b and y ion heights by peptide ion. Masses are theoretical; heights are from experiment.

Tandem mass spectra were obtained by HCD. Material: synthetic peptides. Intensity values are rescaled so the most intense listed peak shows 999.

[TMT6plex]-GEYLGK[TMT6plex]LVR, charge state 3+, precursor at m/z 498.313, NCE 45
```text
175.119 ... 999 y1+
274.187 ... 90 y2+
287.192 ... 160 b1+
387.271 ... 70 y3+
401.279 ... 60 y5++
416.234 ... 719 b2+
457.821 ... 40 y6++
539.353 ... 60 y7++
553.834 ... 539 b6++
579.298 ... 659 b3+
603.874 ... 30 y8++
610.376 ... 90 b7++
692.382 ... 160 b4+
749.403 ... 200 b5+
801.551 ... 110 y5+
914.635 ... 70 y6+
1077.698 ... 30 y7+
```

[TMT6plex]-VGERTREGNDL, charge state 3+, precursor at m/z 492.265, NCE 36
```text
132.102 ... 749 y1+
247.129 ... 624 y2+
329.239 ... 624 b1+
336.206 ... 874 b4++
386.260 ... 624 b2+
386.729 ... 125 b5++
480.746 ... 874 y8++
515.303 ... 999 b3+
557.812 ... 375 b8++
573.779 ... 250 y10++
614.833 ... 375 b9++
672.347 ... 125 b10++
804.385 ... 375 y7+
```

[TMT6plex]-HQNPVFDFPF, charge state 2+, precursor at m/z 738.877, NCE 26
```text
263.139 ... 999 y2+
367.229 ... 30 b1+
403.230 ... 170 b5++
410.207 ... 100 y3+
476.764 ... 60 b6++
495.288 ... 40 b2+
534.277 ... 739 b7++
607.811 ... 90 b8++
609.331 ... 130 b3+
656.338 ... 40 b9++
805.452 ... 90 b5+
952.520 ... 60 b6+
1067.547 ... 150 b7+
1214.616 ... 230 b8+
```

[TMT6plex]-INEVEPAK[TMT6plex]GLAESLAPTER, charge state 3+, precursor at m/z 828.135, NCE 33
```text
175.119 ... 939 y1+
304.162 ... 80 y2+
343.254 ... 639 b1+
405.209 ... 30 y3+
457.297 ... 320 b2+
502.262 ... 480 y4+
573.299 ... 270 y5+
586.340 ... 949 b3+
670.403 ... 350 b8++
685.408 ... 589 b4+
698.914 ... 230 b9++
750.933 ... 170 y12++
755.456 ... 300 b10++
773.415 ... 529 y7+
786.451 ... 240 y13++
790.974 ... 210 b11++
814.451 ... 999 b5+
834.978 ... 909 y14++
855.496 ... 360 b12++
899.012 ... 410 b13++
899.499 ... 529 y15++
902.458 ... 200 y8+
911.504 ... 70 b6+
949.033 ... 160 y16++
955.554 ... 280 b14++
973.495 ... 330 y9+
982.541 ... 150 b7+
991.072 ... 320 b15++
1013.555 ... 100 y17++
1070.576 ... 260 y18++
1086.579 ... 140 y10+
1143.600 ... 529 y11+
1154.644 ... 180 b18++
1500.858 ... 80 y12+
1571.895 ... 50 y13+
1668.948 ... 210 y14+
```

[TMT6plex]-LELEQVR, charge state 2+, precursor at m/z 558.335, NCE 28
```text
175.119 ... 999 y1+
274.187 ... 90 y2+
343.254 ... 370 b1+
402.246 ... 509 y3+
472.297 ... 569 b2+
531.289 ... 70 y4+
585.381 ... 480 b3+
644.373 ... 390 y5+
714.424 ... 749 b4+
773.415 ... 310 y6+
842.482 ... 699 b5+
941.551 ... 300 b6+
```

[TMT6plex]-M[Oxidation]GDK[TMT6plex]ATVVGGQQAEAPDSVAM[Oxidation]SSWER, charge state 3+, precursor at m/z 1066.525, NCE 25
```text
175.119 ... 40 y1+
549.254 ... 90 b3+
589.336 ... 80 b7++
638.870 ... 160 b8++
640.782 ... 60 y11++
664.305 ... 30 y5+
667.381 ... 30 b9++
676.301 ... 50 y12++
759.921 ... 110 b11++
776.341 ... 30 y14++
823.950 ... 260 b12++
840.370 ... 30 y15++
859.469 ... 240 b13++
882.377 ... 80 y7+
923.990 ... 460 b14++
959.509 ... 999 b15++
1065.549 ... 230 b17++
1068.478 ... 140 y9+
1158.599 ... 100 b19++
1183.505 ... 30 y10+
1276.734 ... 40 b8+
1280.558 ... 450 y11+
1325.161 ... 100 y23++
1351.595 ... 160 y12+
1480.637 ... 70 y13+
1551.674 ... 60 y14+
```

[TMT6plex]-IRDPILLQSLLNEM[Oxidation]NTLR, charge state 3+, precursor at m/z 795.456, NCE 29
```text
175.119 ... 224 y1+
250.181 ... 17 b2++
288.203 ... 69 y2+
307.695 ... 517 b3++
343.254 ... 86 b1+
356.221 ... 17 b4++
389.251 ... 34 y3+
412.763 ... 155 b5++
447.211 ... 34 y7++
469.305 ... 482 b6++
499.355 ... 17 b2+
503.294 ... 86 y4+
503.753 ... 34 y8++
525.847 ... 568 b7++
560.295 ... 34 y9++
589.877 ... 999 b8++
614.382 ... 155 b3+
633.393 ... 896 b9++
650.329 ... 138 y5+
667.840 ... 17 y11++
689.935 ... 620 b10++
746.477 ... 413 b11++
779.372 ... 121 y6+
803.498 ... 172 b12++
824.519 ... 138 b5+
868.019 ... 138 b13++
893.415 ... 482 y7+
937.603 ... 241 b6+
941.537 ... 34 b14++
943.506 ... 155 y16++
998.559 ... 34 b15++
1006.499 ... 448 y8+
1049.082 ... 34 b16++
1050.687 ... 241 b7+
1119.583 ... 155 y9+
1178.746 ... 121 b8+
1206.615 ... 293 y10+
1265.778 ... 86 b9+
1334.673 ... 172 y11+
1378.862 ... 69 b10+
1447.757 ... 34 y12+
1770.978 ... 52 y15+
```

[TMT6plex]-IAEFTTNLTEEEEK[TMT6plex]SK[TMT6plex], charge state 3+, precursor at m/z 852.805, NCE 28
```text
343.254 ... 999 b1+
410.786 ... 999 y3++
414.291 ... 500 b2+
475.308 ... 500 y4++
539.829 ... 500 y5++
543.334 ... 500 b3+
604.350 ... 500 y6++
1007.541 ... 500 y13++
1107.581 ... 999 y15++
```

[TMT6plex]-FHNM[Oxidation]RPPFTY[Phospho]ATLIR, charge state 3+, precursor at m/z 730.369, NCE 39
```text
175.119 ... 999 y1+
257.652 ... 60 b2++
287.190 ... 30 y5++
288.203 ... 180 y2+
314.674 ... 190 b3++
377.239 ... 290 b1+
388.192 ... 20 b4++
401.287 ... 110 y3+
459.228 ... 20 y7++
466.242 ... 120 b5++
502.335 ... 70 y4+
514.298 ... 250 b2+
573.372 ... 60 y5+
581.289 ... 100 y9++
628.340 ... 130 b3+
629.815 ... 260 y10++
687.353 ... 30 b9++
707.866 ... 90 y11++
816.402 ... 90 y6+
844.386 ... 30 b11++
917.449 ... 110 y7+
1064.518 ... 70 y8+
1161.570 ... 110 y9+
1258.623 ... 200 y10+
```

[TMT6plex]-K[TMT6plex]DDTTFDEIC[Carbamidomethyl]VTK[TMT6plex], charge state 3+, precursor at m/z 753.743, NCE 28
```text
351.731 ... 160 b2++
368.715 ... 90 y4++
376.276 ... 190 y1+
409.245 ... 490 b3++
425.257 ... 30 y5++
459.768 ... 50 b4++
477.323 ... 539 y2+
510.292 ... 110 b5++
576.392 ... 270 y3+
583.827 ... 130 b6++
641.340 ... 769 b7++
702.455 ... 20 b2+
705.861 ... 999 b8++
736.422 ... 759 y4+
762.403 ... 789 b9++
817.482 ... 20 b3+
842.419 ... 340 b10++
849.507 ... 140 y5+
891.953 ... 160 b11++
942.477 ... 40 b12++
978.549 ... 150 y6+
1093.576 ... 40 y7+
1240.645 ... 20 y8+
1410.715 ... 40 b8+
1442.740 ... 40 y10+
1523.799 ... 20 b9+
```

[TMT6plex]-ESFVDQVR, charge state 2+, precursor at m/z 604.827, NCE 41
```text
175.119 ... 679 y1+
274.187 ... 80 y2+
359.213 ... 270 b1+
402.246 ... 999 y3+
446.245 ... 270 b2+
517.273 ... 70 y4+
593.313 ... 669 b3+
616.341 ... 50 y5+
692.382 ... 320 b4+
763.410 ... 70 y6+
807.409 ... 769 b5+
850.442 ... 270 y7+
935.467 ... 190 b6+
```

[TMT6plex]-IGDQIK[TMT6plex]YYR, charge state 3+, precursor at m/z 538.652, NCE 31
```text
175.119 ... 330 y1+
338.182 ... 30 y2+
343.254 ... 70 b1+
429.755 ... 20 y4++
486.297 ... 30 y5++
501.246 ... 30 y3+
515.303 ... 649 b3+
550.327 ... 999 y6++
557.355 ... 420 b6++
636.351 ... 180 y8++
638.887 ... 280 b7++
643.361 ... 110 b4+
720.419 ... 320 b8++
756.445 ... 20 b5+
858.503 ... 10 y4+
```